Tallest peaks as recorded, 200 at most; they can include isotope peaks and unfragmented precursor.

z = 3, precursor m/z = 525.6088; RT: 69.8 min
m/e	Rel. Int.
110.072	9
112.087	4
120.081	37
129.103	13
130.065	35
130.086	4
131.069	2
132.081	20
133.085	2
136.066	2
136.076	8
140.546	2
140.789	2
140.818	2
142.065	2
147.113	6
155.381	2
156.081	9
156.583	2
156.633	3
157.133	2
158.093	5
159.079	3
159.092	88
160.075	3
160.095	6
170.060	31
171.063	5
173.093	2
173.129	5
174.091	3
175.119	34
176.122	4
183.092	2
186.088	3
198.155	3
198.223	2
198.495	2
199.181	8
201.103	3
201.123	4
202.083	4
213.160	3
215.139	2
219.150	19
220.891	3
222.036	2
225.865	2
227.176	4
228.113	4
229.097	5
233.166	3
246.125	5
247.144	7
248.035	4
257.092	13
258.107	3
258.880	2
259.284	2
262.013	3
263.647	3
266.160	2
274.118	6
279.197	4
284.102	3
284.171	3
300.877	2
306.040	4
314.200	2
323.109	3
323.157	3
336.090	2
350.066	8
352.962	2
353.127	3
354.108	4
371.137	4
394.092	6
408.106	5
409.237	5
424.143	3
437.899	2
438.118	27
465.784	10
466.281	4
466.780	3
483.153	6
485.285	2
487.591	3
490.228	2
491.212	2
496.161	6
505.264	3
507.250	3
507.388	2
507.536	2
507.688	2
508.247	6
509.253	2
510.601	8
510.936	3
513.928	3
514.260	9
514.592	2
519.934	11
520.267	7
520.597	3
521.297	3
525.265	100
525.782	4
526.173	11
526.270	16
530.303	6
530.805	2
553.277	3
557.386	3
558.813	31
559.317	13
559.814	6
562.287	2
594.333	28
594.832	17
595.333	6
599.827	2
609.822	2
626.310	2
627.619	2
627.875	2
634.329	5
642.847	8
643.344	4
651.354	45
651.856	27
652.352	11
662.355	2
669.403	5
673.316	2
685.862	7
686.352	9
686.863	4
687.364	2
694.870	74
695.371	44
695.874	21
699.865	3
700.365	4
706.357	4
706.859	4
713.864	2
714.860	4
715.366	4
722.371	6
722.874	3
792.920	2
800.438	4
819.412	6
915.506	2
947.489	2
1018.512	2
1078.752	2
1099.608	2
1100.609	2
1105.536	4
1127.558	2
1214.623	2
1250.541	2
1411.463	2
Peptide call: WSNAGELMELIRR
ID confidence: near certain, 99%
PTMs: none; Theoretical neutral mass: 1573.8035 Da; Matched intensity: 46%; Protein: Translation initiation factor eIF2B subunit beta (EIF2B2, P49770)
Peaks accounted for:
- 175.119: y1 +R
- 557.386: y4 +LIR
- 279.197: y4^2
- 409.237: y6^2 +ME
- 465.784: y7^2 +L
- 530.303: y8^2 +E
- 558.813: y9^2 +G
- 594.333: y10^2 +A
- 651.354: y11^2 +N
- 694.870: y12^2 +S
- 274.118: b2 +WS
- 158.093: y1-17
- 669.403: y5-17
- 800.438: y6-17
- 521.297: y8-18^2
- 642.847: y11-17^2
- 685.862: y12-18^2
- 686.352: y12-17^2
- 371.137: b3-17
- 246.125: a2
- 519.934: precursor-17^3
- 186.088: internal-NA
- 199.181: internal-LI-28
- 202.083: internal-SN
- 227.176: internal-LI
- 258.107: internal-AGE
- 112.087: imm. R-17
- 159.092: imm. W
- 160.095: imm. W isotope
- 176.122: y1 isotope
- 520.267: precursor-17^3 isotope
- 520.597: precursor-17^3 2nd isotope
- 530.805: y8^2 isotope
- 559.317: y9^2 isotope
- 559.814: y9^2 2nd isotope
- 594.832: y10^2 isotope
- 595.333: y10^2 2nd isotope
- 643.344: y11-17^2 isotope
- 651.856: y11^2 isotope
- 652.352: y11^2 2nd isotope
- 695.371: y12^2 isotope
- 695.874: y12^2 2nd isotope

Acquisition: organism=Homo sapiens. The sample: strain: HEK293; material: cell lysate; extract: GFP-Trap affinity pull-down. Protein digestion was performed with trypsin. Peptides were fragmented with HCD and the spectra were recorded on Q Exactive HF-X.